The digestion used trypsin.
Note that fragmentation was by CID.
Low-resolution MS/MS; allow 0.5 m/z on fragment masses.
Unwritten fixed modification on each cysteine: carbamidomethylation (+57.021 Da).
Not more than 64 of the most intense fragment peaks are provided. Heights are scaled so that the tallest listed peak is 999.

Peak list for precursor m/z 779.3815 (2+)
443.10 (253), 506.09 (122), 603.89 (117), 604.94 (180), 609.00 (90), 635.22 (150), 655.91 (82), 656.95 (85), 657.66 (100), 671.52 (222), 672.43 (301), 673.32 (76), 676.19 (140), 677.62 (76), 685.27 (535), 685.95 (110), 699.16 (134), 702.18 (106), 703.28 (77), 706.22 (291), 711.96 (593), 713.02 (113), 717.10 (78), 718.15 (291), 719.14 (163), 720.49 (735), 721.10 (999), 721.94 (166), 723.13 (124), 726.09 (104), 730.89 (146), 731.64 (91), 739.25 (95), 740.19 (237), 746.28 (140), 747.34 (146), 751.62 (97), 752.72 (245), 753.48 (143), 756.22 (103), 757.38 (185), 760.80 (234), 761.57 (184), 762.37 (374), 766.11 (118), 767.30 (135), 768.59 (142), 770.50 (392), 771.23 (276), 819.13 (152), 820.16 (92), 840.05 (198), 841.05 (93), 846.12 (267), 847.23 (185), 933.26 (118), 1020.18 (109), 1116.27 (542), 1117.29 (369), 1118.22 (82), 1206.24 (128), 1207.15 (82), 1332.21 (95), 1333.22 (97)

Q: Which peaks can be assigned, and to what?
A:
- y7, 711.96
- y8 +Q, 840.05
- b5, 604.94
- b6 +I, 718.15
- b7 +Q, 846.12
- b8 +S, 933.26
- b9 +S, 1020.18
- b11 +GE, 1206.24
- b12^2+ +Y, 685.27
- b13^2+ +A, 721.10
- p-H2O^2+, 770.50
- y7 13C, 713.02
- b6 13C, 719.14
- y8 13C, 841.05
- b7 13C, 847.23
- b11 13C, 1207.15

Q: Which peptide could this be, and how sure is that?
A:
* RVDSFIQSSGEYAV (very high)

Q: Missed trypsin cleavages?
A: Missed sites: 1, after R1.

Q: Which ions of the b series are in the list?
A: b5, b6, b7, b8, b9, b11, b12 and b13.

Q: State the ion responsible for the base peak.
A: At m/z 721.10: b13^2+, corresponding to the first 13 residues (RVDSFIQSSGEYA), charge 2+.

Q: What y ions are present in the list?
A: y7 and y8.